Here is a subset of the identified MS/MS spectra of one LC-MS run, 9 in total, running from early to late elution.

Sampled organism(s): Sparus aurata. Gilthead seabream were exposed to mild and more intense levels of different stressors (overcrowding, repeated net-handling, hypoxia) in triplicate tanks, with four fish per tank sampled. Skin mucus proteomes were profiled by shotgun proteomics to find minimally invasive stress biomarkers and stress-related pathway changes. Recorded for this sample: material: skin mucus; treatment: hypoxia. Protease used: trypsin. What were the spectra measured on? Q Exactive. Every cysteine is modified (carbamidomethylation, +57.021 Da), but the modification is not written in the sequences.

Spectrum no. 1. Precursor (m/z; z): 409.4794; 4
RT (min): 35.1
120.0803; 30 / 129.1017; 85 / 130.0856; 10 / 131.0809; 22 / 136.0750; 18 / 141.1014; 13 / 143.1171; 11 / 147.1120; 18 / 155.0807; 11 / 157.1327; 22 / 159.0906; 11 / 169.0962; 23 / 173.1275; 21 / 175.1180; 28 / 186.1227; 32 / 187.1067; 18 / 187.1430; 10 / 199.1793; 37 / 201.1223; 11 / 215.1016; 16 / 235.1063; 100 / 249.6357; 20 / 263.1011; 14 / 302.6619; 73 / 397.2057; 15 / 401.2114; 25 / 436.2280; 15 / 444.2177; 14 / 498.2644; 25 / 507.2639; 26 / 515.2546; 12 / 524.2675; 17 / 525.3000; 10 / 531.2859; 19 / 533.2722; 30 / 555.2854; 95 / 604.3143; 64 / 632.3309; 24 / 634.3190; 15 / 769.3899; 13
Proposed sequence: LLSAGKPAQHTAEVGR, good
Elemental formula: C70H119N23O22
Calculated monoisotopic mass: 1633.8900 Da
Backbone bonds with an ion: 5 of 15
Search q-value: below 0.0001
Protein: Plectin b (LOC115567390, A0A671WSJ2)
Labelled peaks: a2+ 199.1793 | y10++ 533.2722 | y1+ 175.1180 | y6+ 632.3309 | y5+ 531.2859 | y10-H2O++ 524.2675 | y7+ 769.3899

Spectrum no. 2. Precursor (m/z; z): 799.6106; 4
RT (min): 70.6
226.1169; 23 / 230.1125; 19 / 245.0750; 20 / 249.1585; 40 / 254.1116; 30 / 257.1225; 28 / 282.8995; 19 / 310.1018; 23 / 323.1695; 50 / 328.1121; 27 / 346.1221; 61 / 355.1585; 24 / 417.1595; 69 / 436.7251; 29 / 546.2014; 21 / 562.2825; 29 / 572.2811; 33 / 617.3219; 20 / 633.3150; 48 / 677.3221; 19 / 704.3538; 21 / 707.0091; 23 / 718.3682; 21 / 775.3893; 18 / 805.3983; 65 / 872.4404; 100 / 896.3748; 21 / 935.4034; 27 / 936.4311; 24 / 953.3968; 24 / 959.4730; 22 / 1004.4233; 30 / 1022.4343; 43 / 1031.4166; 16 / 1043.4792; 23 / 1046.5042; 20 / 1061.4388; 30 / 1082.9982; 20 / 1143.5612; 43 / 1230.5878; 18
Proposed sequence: [+42.0106]-SSEAETQQQPPQPAADEESPSSPAAAASAADK, good
Elemental formula: C130H203N37O57
Calculated monoisotopic mass: 3194.4124 Da
Backbone bonds with an ion: 13 of 31
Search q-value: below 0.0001
Protein: Y box binding protein 1 (YBX1, A0A671TKV3)
Labelled peaks: y10+ 872.4404 | b4+ 417.1595 | b3+ 346.1221 | int(QPP) 323.1695 | y7+ 633.3150 | y13+ 1143.5612 | y13++ 572.2811 | y10++ 436.7251 | y6+ 562.2825 | int(QQ) 257.1225 | b3-H2O+ 328.1121 | int(PAAD) 355.1585 | int(QP) 226.1169 | y11+ 959.4730 | b5+ 546.2014 | y8+ 704.3538 | int(DE) 245.0750 | y12+ 1046.5042 | y23++ 1082.9982 | int(TQ) 230.1125 | y9+ 775.3893 | y14+ 1230.5878 | b9+ 1031.4166

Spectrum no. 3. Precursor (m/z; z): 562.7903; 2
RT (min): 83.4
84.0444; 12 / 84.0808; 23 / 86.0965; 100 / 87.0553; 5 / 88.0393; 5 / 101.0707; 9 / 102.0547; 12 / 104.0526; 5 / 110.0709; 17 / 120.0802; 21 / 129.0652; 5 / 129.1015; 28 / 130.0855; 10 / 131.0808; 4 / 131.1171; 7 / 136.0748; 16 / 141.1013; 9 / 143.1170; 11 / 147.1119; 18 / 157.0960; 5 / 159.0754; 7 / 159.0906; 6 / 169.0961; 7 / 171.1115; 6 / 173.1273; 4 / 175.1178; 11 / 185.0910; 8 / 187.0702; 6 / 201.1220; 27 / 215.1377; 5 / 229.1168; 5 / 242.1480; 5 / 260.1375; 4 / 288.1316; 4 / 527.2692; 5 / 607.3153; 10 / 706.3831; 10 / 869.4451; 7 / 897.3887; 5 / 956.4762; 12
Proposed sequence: APSYVEVFGR, firm
Elemental formula: C52H77N13O15
Calculated monoisotopic mass: 1123.5662 Da
Backbone bonds with an ion: 6 of 9
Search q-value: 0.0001
Protein: Ubiquitin protein ligase E3 component n-recognin 4 (UBR4, A0A671TLH6)
Labelled peaks: imm(F) 120.0802 | imm(Y) 136.0748 | imm(E) 102.0547 | y8+ 956.4762 | imm(E-H2O) 84.0444 | y1+ 175.1178 | y6+ 706.3831 | y5+ 607.3153 | a2+ 141.1013 | b2+ 169.0961 | y7+ 869.4451 | y9++ 527.2692

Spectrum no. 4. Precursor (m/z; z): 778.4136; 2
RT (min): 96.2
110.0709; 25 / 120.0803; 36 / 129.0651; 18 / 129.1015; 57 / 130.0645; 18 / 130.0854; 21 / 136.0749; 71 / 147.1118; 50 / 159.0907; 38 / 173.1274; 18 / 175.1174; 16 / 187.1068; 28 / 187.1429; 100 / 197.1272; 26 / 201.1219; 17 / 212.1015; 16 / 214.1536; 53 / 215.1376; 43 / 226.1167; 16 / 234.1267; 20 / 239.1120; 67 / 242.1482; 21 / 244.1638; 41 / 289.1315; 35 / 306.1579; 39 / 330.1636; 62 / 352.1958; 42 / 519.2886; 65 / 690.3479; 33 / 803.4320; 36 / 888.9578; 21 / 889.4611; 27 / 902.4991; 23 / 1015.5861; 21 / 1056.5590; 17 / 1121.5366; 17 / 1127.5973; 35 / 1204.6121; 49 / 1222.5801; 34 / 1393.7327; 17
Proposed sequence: TLDVSDNNIVQLPK, good
Elemental formula: C67H114N18O24
Calculated monoisotopic mass: 1554.8253 Da
Backbone bonds with an ion: 5 of 13
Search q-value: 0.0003
Protein: Leucine rich repeat and sterile alpha motif containing 1 (LRSAM1, A0A671V291)
Labelled peaks: a2+ 187.1429 | b3+ 330.1636 | y1-H2O+ 129.1015 | y1+ 147.1118 | b2+ 215.1376 | y2+ 244.1638 | y10+ 1127.5973 | b2-H2O+ 197.1272 | y1-NH3+ 130.0854

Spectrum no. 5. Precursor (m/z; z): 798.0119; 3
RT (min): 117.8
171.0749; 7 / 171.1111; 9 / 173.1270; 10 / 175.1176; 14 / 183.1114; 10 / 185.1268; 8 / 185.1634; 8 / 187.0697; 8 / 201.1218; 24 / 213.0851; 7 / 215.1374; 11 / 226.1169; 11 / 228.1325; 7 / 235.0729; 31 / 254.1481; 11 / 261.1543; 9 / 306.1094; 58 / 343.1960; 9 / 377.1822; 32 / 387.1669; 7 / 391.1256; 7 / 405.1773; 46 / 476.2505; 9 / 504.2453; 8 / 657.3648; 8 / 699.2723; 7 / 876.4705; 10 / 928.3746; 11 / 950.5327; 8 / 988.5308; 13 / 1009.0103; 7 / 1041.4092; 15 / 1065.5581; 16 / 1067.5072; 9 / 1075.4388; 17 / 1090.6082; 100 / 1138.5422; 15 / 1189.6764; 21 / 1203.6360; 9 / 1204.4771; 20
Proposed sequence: RFSFNGDCGYIFTQDYCGGK, good
Elemental formula: C105H146N28O33S2
Calculated monoisotopic mass: 2391.0049 Da
Backbone bonds with an ion: 6 of 19
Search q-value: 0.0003
Protein: VWFD domain-containing protein (A0A671WTC0)
Labelled peaks: b10+ 1204.4771 | y9+ 1075.4388 | b9+ 1041.4092 | y8+ 928.3746 | y3+ 261.1543 | y6+ 699.2723
Likely co-fragmented peptide: SM[+15.9949]AVVPPISLSTTFK [z=2] - b2+ 235.0729 | b3+ 306.1094 | b4+ 405.1773 | b5+ 504.2453 | y10+ 1090.6082 | y11+ 1189.6764

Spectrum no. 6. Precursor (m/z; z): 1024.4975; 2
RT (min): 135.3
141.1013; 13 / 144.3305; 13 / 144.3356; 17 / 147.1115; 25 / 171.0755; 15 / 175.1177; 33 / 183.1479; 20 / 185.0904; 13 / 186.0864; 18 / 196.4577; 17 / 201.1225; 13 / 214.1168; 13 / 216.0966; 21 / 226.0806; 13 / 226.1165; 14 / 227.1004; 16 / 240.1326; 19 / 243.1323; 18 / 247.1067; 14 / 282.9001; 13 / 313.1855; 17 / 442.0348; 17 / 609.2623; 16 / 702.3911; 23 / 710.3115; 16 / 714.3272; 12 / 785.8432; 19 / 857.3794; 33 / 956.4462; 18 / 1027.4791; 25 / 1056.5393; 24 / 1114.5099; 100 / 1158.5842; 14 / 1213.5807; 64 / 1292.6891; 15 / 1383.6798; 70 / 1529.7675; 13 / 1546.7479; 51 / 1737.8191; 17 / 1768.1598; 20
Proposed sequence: ANTSQYGLVSAVFTTSMDR, good
Elemental formula: C87H138N24O31S
Calculated monoisotopic mass: 2046.9681 Da
Backbone bonds with an ion: 11 of 18
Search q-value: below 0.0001
Protein: Aldehyde dehydrogenase 1 family, member A3 (ALDH1A3, A0A671V356)
Labelled peaks: y10+ 1114.5099 | y13+ 1383.6798 | y11+ 1213.5807 | y14+ 1546.7479 | y1+ 175.1177 | y7+ 857.3794 | y9+ 1027.4791 | int(NT) 216.0966 | b2+ 186.0864 | y8+ 956.4462 | y5+ 609.2623 | y6+ 710.3115

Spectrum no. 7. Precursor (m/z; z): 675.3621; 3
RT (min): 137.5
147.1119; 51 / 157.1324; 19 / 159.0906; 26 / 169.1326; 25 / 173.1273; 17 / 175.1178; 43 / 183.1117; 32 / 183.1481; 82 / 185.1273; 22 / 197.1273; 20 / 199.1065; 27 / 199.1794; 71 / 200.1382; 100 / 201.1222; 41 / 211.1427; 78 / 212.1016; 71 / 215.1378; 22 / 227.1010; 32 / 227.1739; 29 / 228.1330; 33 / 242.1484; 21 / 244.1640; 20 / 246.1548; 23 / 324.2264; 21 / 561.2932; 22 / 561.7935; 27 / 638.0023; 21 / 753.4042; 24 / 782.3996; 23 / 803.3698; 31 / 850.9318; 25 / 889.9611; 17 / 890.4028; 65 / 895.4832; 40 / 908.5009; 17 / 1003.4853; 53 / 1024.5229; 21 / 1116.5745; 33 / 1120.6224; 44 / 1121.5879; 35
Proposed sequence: LPLLQDDIILSGHSFEAR, good
Elemental formula: C91H146N24O28
Calculated monoisotopic mass: 2023.0738 Da
Backbone bonds with an ion: 8 of 17
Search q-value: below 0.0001
Protein: Methylcrotonoyl-CoA carboxylase subunit alpha, mitochondrial (MCCC1, A0A671UIY4)
Labelled peaks: a2+ 183.1481 | b2+ 211.1427 | y8+ 890.4028 | y9+ 1003.4853 | y1+ 175.1178 | y10+ 1116.5745 | y7+ 803.3698 | y15++ 850.9318 | y2+ 246.1548 | b3+ 324.2264 | b8+ 908.5009 | b16++ 889.9611

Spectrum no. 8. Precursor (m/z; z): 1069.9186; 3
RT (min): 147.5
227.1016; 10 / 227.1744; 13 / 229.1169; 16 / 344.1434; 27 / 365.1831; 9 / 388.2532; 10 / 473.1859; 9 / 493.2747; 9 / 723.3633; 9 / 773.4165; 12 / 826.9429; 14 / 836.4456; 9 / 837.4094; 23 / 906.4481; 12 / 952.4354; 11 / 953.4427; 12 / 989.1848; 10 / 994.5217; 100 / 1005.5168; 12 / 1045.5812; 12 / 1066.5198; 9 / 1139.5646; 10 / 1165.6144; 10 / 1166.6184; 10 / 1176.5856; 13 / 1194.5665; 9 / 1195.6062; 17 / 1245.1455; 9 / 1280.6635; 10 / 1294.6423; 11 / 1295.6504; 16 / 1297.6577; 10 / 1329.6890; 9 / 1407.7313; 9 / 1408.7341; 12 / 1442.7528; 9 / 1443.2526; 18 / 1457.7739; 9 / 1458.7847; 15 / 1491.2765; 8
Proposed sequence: LLPPNLAVTSDMLRPFLPEGSSLELELQK, good
Elemental formula: C145H239N35O44S
Calculated monoisotopic mass: 3206.7261 Da
Backbone bonds with an ion: 7 of 28
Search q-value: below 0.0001
Protein: Zgc:152891 (zgc:152891, A0A671V080)
Labelled peaks: y27+++ 994.5217 | y21++ 1195.6062 | b2+ 227.1744 | y23++ 1280.6635 | y3+ 388.2532 | y13+ 1442.7528 | y12+ 1329.6890 | y22++ 1245.1455 | y27++ 1491.2765

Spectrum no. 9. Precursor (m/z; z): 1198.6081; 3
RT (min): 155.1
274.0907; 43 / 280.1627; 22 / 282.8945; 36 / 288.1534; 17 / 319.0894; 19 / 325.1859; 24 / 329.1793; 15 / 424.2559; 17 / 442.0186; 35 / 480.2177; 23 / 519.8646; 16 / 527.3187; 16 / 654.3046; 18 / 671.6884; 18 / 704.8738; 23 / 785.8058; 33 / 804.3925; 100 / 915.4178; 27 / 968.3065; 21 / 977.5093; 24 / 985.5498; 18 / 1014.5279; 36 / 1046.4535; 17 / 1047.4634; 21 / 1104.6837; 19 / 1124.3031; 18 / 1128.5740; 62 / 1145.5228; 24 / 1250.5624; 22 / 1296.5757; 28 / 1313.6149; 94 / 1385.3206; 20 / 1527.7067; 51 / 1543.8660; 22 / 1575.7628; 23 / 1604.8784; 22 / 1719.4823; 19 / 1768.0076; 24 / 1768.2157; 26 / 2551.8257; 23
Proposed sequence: HLNDPNLPINPLSMLLNGIVDPAVMGGFTNYEK, good
Elemental formula: C161H253N41O48S2
Calculated monoisotopic mass: 3592.8058 Da
Backbone bonds with an ion: 11 of 32
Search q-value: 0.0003
Protein: Dedicator of cytokinesis 1 (DOCK1, A0A671YNW3)
Labelled peaks: b7+ 804.3925 | y12+ 1313.6149 | b10+ 1128.5740 | y14+ 1527.7067 | b9+ 1014.5279 | y12-NH3+ 1296.5757 | y8+ 915.4178 | int(PNL) 325.1859 | y10+ 1145.5228 | b18++ 977.5093 | b4+ 480.2177 | y9+ isotope 1047.4634 | y5+ 654.3046 | y9+ 1046.4535